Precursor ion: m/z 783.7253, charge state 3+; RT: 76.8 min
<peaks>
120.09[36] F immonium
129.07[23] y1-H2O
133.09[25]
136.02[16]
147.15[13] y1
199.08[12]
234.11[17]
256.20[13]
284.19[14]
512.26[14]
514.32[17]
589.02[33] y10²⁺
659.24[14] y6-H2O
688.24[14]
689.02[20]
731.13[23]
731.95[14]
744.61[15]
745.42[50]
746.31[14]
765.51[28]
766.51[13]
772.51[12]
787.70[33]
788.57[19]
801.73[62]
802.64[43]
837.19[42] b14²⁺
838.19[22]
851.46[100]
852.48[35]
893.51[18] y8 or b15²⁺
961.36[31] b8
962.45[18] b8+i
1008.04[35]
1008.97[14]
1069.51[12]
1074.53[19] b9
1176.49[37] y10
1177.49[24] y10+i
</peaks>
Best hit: MHITLCDFIVPWDTLSTTQK (moderate, 70%) or something unlisted (very low, 30%)

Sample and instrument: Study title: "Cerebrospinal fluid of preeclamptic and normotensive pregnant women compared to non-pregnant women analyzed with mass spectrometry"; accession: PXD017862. The origin of the sample is Homo sapiens. CSF (1 mL) taken before anesthetic administration, centrifuged within one hour, stored at -80 °C; label-free LC-MS/MS on an Orbitrap Fusion Lumos. Recorded for this sample: material: cerebrospinal fluid. Digestion protease: trypsin. The instrument was Orbitrap Fusion Lumos, and the fragmentation method was HCD. Fragment m/z values are accurate only to about 0.5.